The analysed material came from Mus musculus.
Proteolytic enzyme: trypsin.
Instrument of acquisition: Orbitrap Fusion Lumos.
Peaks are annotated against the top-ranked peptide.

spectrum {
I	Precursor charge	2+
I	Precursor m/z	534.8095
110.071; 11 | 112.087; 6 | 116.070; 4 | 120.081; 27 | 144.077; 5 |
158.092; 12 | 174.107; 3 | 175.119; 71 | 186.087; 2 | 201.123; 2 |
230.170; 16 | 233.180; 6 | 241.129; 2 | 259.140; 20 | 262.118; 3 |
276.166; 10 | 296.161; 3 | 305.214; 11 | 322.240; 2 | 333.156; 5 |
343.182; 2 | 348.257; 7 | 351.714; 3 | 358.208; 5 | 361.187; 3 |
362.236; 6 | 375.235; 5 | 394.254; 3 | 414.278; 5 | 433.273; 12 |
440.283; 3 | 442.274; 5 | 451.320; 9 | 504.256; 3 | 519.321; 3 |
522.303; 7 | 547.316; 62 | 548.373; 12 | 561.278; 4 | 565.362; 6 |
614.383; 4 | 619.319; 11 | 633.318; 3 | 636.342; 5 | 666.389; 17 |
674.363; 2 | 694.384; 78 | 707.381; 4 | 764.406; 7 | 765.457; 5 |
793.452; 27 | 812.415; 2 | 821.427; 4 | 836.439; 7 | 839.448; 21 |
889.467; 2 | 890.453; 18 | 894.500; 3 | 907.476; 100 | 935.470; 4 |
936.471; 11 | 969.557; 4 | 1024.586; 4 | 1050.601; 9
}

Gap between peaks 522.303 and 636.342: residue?
Gap 114.039: asparagine (N), residue mass 114.043.

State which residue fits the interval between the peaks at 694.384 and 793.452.
The peaks are 99.068 apart, matching valine (V) with residue mass 99.068.

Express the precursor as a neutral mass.
In daltons, 1067.604, from (m/z − 1.00728) × 2.

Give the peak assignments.
y1+ +R at 175.119 | y2+ +T at 276.166 | y3+ +V at 375.235 | y4+ +F at 522.303 | y5+ +N at 636.342 | y6+ +A at 707.381 | b1+ +(+304.21)-G at 362.236 | b2+ +A at 433.273 | b3+ +N at 547.316 | b4+ +F at 694.384 | b5+ +V at 793.452 | b6+ +T at 894.500 | y1-NH3+ at 158.092 | y2-NH3+ at 259.140 | y3-NH3+ at 358.208 | y5-NH3+ at 619.319 | a3+ at 519.321 | a4+ at 666.389 | a5+ at 765.457 | int(AN) at 186.087 | int(VT) at 201.123 | int(NF) at 262.118 | int(ANF) at 333.156 | int(NFV) at 361.187 | R-NH3 immonium at 112.087 | F immonium at 120.081 | tag ion at 305.214

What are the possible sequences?
(+304.21)-GANFVTR (confidence 99%)

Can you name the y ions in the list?
y1, y2, y3, y4, y5 and y6.

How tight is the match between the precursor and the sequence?
Calculation gives m/z 534.8097, hence an error of -0.4 ppm.

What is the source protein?
GDP-mannose 4,6 dehydratase (Gmds, Q8K0C9), residues 215 to 221.